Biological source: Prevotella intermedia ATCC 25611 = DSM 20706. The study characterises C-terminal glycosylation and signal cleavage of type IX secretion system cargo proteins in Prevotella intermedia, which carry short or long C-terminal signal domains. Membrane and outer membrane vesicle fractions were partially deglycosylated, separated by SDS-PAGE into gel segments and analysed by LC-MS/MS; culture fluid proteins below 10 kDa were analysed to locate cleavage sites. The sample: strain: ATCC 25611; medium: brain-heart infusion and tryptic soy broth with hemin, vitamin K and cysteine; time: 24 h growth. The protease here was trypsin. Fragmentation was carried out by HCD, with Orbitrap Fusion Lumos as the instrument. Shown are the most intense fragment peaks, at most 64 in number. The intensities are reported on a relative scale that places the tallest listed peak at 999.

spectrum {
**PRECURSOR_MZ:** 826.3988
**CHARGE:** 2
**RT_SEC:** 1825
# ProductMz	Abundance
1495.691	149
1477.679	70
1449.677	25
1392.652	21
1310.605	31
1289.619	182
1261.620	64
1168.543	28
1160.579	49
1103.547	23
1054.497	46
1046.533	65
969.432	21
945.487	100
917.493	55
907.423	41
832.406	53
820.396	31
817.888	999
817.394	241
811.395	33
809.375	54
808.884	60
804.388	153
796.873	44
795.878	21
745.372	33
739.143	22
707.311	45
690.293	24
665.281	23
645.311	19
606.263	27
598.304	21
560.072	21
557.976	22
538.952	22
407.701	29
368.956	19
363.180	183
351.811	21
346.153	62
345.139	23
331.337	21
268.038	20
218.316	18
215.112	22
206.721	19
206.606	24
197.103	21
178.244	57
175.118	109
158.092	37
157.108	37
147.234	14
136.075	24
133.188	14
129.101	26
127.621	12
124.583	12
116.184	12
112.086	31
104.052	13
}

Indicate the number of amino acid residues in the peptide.
Peptide length = 17 residues.

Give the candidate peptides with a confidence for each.
RGGAAANFSITGGEMGR, very strong

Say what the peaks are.
- 104.052: immonium M
- 112.086: immonium R-NH3
- 157.108: y1-H2O
- 158.092: y1-NH3
- 175.118: y1
- 197.103: b2-NH3
- 215.112: y2-NH3
- 345.139: int(TGGE)
- 346.153: y3-NH3
- 363.180: y3
- 407.701: b9-H2O++
- 598.304: b7
- 606.263: y6
- 645.311: b14++
- 707.311: y7
- 745.372: b8
- 817.394: prec-H2O++
- 817.888: prec-NH3++
- 820.396: y8
- 832.406: b9
- 907.423: y9
- 917.493: a10
- 945.487: b10
- 1046.533: b11
- 1054.497: y10
- 1103.547: b12
- 1160.579: b13
- 1168.543: y11
- 1261.620: a14
- 1289.619: b14
- 1310.605: y13
- 1449.677: a16
- 1477.679: b16
- 1495.691: y16

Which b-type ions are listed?
b7, b8, b9, b10, b11, b12, b13, b14 and b16.

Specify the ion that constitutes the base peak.
The ion observed at m/z 817.888 is prec-NH3++. It represents the whole peptide after loss of ammonia.

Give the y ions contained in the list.
y1, y3, y6, y7, y8, y9, y10, y11, y13 and y16.

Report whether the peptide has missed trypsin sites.
Missed cleavage count: 1; located after R1.